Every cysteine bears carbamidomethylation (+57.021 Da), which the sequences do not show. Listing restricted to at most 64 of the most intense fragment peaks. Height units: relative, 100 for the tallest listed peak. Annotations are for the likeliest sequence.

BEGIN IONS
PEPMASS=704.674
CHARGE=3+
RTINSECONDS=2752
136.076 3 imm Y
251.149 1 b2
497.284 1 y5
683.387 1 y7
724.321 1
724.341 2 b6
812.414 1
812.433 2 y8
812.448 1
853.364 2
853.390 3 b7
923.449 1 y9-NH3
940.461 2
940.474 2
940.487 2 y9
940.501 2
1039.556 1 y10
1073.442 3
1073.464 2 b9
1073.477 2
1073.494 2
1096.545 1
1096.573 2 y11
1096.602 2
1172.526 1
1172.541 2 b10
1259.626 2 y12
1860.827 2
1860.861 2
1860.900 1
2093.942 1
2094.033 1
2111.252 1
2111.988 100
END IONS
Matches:
- HIDTAWEYGVQESVGHGVK | 0.99
Chemical formula: C94H138N26O30 | Backbone bonds with an ion: 9 of 18 | Measured neutral mass: 2111.000 Da | Order not fixed by the main ion series: H1-I2, D3-W6, S13-V14, G15-K19

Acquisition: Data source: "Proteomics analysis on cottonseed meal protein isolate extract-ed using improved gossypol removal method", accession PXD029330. The sample was prepared from Gossypium hirsutum. Alkaline protein extraction and acid precipitation, then 0.34 M phosphoric acid in 95% ethanol gossypol removal. Filter-based trypsin digestion. Nano-LC C18, 75 min gradient, TripleTOF 6600 data-dependent acquisition, top 30 precursors. Sample details: material: cottonseed meal protein isolate; treatment: gossypol removal (phosphoric acid in ethanol). The digest was prepared with trypsin. The mass spectrometer used for acquisition was TripleTOF 6600.